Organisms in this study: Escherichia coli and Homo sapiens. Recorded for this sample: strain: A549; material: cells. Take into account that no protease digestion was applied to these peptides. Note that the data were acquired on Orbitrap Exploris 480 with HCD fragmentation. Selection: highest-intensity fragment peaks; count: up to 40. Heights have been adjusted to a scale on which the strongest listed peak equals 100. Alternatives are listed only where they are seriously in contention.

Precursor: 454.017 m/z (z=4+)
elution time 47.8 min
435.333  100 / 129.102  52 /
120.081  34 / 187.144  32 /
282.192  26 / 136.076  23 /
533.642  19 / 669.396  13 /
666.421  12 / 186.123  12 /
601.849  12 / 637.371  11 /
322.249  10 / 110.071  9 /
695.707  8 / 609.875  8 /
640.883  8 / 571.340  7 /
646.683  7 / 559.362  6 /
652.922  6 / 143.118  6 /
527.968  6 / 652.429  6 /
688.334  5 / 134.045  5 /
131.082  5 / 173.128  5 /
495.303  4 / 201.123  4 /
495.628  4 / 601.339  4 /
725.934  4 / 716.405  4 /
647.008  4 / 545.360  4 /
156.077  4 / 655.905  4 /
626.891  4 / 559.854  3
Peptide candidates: {"TILRHLGRTLGLYGKD": 0.90}
Modified residues: none
Share of listed intensity explained: 23%
Observed mass: 1812.039 Da
Order not shown by the fragments: L3-G11, Y13-K15
Explained peaks:
ion	m/z
y1	134.045
y14^3+	533.642
y15^3+	571.340
b11^2+	609.875
b12^2+	666.421
a2	187.144
immonium H	110.071
immonium Y	136.076